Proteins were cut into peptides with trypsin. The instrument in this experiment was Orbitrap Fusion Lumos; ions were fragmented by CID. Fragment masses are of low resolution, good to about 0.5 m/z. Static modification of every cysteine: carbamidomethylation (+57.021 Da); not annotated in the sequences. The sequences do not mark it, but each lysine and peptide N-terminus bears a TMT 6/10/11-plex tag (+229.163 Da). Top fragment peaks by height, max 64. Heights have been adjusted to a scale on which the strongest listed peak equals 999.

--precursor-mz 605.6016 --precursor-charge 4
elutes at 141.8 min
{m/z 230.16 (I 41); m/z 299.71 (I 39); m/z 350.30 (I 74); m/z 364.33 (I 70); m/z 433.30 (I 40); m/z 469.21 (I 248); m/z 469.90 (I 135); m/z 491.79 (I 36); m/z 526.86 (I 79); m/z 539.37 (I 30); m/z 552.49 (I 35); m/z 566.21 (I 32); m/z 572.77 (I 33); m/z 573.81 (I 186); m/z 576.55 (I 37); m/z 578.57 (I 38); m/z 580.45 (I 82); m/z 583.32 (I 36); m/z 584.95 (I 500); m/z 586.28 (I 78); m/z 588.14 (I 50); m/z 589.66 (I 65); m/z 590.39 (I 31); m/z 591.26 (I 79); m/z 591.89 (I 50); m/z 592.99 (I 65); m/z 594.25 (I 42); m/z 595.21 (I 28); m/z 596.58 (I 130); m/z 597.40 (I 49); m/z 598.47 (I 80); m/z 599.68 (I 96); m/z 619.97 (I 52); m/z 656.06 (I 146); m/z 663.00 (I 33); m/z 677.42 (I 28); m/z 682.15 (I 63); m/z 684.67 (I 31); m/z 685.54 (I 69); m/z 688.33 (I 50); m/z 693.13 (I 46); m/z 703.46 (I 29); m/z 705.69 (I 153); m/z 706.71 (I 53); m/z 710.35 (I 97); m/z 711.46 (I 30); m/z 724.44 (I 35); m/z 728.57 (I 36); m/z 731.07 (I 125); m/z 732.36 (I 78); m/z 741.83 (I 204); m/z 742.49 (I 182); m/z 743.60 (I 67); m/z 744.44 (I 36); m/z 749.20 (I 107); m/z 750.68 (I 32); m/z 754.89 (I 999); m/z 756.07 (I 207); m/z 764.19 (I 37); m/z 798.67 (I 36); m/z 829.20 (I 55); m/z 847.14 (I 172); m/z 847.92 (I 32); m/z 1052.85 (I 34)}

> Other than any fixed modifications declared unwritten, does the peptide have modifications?
No modifications to list.

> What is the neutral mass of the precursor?
Using (m/z − 1.00728) × 4, the mass is 2418.377 Da.

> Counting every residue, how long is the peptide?
Peptide length = 14 residues.

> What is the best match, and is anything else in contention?
IVREPWVEEDKFGK, secure

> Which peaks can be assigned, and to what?
mz,ion
433.30,y2 +GK
580.45,y3 +F
469.21,y4++ +K
656.06,y7++ +EED
705.69,y8++ +V
798.67,y9++ +W
847.14,y10++ +P
598.47,b3 +IVR
619.97,b8++
741.83,b10++ +ED
710.35,b4-NH3
711.46,b4-NH3 isotope

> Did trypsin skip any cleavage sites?
It contains 2, located after R3 and K11.

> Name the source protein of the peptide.
4-hydroxyphenylpyruvate dioxygenase (Hpd, P32755), residues 117 to 130.

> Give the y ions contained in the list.
y2, y3, y4, y7, y8, y9 and y10.